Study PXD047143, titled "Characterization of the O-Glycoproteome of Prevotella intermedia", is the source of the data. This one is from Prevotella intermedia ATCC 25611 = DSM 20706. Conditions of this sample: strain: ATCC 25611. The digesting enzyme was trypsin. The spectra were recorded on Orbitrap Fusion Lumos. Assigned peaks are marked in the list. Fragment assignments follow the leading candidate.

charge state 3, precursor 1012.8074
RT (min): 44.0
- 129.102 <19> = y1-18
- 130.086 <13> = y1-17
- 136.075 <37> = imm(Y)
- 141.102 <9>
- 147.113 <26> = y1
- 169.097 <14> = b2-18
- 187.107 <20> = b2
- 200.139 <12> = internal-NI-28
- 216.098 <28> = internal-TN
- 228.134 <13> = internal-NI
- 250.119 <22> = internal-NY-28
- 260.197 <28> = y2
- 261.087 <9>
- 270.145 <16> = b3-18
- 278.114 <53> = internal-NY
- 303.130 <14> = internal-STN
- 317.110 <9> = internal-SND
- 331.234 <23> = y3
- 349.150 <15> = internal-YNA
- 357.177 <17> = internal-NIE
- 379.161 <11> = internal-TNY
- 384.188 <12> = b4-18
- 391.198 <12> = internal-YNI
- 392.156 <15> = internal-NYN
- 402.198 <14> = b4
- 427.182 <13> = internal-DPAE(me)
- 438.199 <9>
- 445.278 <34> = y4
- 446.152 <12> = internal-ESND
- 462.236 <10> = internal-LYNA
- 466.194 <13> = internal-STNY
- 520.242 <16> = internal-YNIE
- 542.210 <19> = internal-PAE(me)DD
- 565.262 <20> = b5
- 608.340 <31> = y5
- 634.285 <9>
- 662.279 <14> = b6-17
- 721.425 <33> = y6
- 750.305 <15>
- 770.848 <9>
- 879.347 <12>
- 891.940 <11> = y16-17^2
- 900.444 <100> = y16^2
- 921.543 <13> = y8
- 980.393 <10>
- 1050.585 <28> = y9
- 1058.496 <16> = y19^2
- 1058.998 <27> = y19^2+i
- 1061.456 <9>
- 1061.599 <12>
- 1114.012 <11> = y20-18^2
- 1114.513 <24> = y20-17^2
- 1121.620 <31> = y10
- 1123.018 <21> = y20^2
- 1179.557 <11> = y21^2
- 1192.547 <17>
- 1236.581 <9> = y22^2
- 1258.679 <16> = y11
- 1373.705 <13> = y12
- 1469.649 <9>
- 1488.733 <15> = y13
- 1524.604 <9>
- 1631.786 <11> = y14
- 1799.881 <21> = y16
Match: VSTNYNIESNDPAE(me)DDHAETVLYNALK (strong)
Modifications: methylation on E14
Molecular formula: C130H198N34O50
Precursor error: +0.3 ppm
Share of listed intensity explained: 88%
Bonds covered: 20 of 26
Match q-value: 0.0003
Measured neutral mass: 3035.400 Da
Residues whose order the peaks leave open: V1-S2, T3-N4, S9-D11, P12-A13, T20-V21